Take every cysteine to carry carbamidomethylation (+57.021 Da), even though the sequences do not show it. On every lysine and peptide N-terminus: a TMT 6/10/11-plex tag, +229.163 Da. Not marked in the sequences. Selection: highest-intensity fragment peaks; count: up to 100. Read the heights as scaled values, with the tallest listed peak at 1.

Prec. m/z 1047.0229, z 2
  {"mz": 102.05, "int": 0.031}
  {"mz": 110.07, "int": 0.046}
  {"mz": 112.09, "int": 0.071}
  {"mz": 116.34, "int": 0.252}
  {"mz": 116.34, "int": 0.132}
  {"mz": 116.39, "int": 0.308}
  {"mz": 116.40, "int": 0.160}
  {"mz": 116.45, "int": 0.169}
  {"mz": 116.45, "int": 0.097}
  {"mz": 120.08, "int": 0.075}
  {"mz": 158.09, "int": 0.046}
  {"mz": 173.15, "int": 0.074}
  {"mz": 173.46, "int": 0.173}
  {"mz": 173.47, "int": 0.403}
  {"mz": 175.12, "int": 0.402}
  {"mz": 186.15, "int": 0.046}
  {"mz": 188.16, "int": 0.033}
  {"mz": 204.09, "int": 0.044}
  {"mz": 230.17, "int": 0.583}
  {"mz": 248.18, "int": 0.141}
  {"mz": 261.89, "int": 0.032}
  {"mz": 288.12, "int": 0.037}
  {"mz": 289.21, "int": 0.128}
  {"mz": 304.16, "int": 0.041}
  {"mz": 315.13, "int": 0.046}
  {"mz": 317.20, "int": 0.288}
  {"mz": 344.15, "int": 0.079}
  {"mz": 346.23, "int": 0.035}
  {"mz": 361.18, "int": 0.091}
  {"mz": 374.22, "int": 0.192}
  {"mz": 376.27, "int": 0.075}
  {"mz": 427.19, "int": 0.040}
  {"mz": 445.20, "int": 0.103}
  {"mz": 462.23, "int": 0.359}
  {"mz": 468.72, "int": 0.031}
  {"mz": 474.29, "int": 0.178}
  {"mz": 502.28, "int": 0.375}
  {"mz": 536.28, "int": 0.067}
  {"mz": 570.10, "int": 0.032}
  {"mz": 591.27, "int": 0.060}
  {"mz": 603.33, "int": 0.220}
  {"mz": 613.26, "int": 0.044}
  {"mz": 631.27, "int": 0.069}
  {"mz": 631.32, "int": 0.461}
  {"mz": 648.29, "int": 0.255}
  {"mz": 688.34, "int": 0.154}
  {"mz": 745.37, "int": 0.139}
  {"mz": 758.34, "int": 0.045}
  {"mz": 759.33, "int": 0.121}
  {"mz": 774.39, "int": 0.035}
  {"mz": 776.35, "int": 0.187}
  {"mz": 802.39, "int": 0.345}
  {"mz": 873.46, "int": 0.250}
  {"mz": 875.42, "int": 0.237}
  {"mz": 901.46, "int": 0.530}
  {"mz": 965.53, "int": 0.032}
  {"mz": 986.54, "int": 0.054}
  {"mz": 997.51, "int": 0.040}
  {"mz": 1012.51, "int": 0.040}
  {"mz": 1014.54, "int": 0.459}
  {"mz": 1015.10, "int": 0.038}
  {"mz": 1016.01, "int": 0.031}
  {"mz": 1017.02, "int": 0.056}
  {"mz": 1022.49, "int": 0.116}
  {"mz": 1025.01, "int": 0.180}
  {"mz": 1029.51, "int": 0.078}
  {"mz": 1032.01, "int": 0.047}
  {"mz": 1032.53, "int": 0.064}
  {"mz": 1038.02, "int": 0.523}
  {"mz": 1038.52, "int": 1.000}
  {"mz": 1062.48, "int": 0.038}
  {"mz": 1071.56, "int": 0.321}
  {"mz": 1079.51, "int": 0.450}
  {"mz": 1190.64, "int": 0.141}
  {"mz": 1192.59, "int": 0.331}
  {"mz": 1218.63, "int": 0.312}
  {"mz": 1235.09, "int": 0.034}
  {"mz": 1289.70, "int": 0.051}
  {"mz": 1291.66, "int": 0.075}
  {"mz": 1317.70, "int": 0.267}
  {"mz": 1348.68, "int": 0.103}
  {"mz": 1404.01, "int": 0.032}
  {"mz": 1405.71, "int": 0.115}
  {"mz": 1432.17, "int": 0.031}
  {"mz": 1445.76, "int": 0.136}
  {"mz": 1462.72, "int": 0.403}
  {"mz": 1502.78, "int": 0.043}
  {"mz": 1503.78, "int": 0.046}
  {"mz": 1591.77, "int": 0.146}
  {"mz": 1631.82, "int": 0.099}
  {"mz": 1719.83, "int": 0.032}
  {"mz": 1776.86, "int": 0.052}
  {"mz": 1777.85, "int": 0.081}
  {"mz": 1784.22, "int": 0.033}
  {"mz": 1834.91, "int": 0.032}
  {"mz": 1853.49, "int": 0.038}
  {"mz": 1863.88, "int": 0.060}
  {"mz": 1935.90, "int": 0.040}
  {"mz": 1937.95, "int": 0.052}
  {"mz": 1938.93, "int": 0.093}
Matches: {"SGQEGGGVLGFVQGETGER": "99%"}
Mods: only the fixed ones; Theoretical neutral mass: 2092.0388 Da; Error: -3.6 ppm; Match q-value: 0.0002; Protein: Uncharacterized protein (CTHT_0010920, G0S0R0); Protein positions: 500-518; Organism: Chaetomium thermophilum; Observed mass: 2092.031 Da
Peak labels: immonium E = 102.05; immonium R-NH3 = 112.09; immonium F = 120.08; y1-NH3 = 158.09; y1 = 175.12; cleaved tag = 230.17; int. GET = 288.12; a1 = 289.21; y2 = 304.16; int. GQE = 315.13; b1 = 317.20; y3-NH3 = 344.15; a2 = 346.23; y3 = 361.18; b2 = 374.22; y4-NH3 = 445.20; y4 = 462.23; a3 = 474.29; b3 = 502.28; y5 = 591.27; a4 = 603.33; y6-NH3 = 631.27; b4 = 631.32; y6 = 648.29; b5 = 688.34; b6 = 745.37; y7-H2O = 758.34; y7-NH3 = 759.33; a7 = 774.39; y7 = 776.35; b7 = 802.39; a8 = 873.46; y8 = 875.42; b8 = 901.46; a9 = 986.54; b9-NH3 = 997.51; b9 = 1014.54; y9 = 1022.49; parent-H2O++ = 1038.02; parent-NH3++ = 1038.52; y10-NH3 = 1062.48; b10 = 1071.56; y10 = 1079.51; a11 = 1190.64; y11 = 1192.59; b11 = 1218.63; a12 = 1289.70; y12 = 1291.66; b12 = 1317.70; y13 = 1348.68; y14 = 1405.71; b13 = 1445.76; y15 = 1462.72; b14 = 1502.78; b14 isotope = 1503.78; y16 = 1591.77; b15 = 1631.82; y17 = 1719.83; y18 = 1776.86; y18 isotope = 1777.85

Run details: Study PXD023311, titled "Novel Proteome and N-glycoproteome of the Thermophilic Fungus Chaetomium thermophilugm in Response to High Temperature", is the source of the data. Source organism: Thermochaetoides thermophila. The proteins had been digested by trypsin. The instrument was Q Exactive Plus, and the fragmentation method was HCD.